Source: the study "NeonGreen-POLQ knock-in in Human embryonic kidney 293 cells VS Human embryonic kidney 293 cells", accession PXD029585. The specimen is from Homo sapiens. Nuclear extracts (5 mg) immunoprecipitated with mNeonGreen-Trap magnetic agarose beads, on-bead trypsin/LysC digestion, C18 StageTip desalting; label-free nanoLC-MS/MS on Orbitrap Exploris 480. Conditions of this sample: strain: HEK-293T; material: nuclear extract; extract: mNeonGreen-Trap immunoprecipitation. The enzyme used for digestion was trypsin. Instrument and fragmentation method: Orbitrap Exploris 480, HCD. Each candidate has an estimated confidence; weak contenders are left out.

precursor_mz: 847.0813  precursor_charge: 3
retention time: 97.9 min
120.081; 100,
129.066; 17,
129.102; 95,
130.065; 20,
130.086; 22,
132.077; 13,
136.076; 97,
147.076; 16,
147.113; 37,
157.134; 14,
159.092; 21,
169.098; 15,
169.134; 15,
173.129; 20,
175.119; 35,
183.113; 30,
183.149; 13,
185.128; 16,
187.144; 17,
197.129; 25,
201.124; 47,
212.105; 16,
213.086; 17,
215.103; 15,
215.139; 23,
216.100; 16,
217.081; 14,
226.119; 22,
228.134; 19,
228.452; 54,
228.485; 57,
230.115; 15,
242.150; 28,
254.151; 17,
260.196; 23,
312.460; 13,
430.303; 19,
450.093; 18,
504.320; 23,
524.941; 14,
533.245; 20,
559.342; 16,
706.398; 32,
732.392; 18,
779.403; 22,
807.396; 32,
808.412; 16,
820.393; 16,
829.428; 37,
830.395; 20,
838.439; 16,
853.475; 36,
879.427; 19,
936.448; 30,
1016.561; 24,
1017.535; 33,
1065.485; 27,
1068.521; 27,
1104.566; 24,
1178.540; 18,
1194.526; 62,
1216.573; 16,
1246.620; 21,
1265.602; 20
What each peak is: F immonium = 120.081, y1-H2O = 129.102, y1-NH3 = 130.086, Y immonium = 136.076, y1 = 147.113, y3^2 = 187.144, a2 = 201.124, y2 = 260.196, y4 = 430.303, b9^2 = 533.245, y5 = 559.342, a7 = 779.403, b7 = 807.396, y7 = 853.475, b8 = 936.448, b9 = 1065.485, b10 = 1194.526, y10 = 1246.620
Match: IDRTASYEEEVETYFFEGLLK
Estimated confidence: very strong, 99%
Calculated monoisotopic mass: 2538.2166 Da
Error: +2.2 ppm
Cleavages seen: 11 of 20
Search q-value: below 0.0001
Protein match: Small subunit processome component 20 homolog (UTP20, O75691)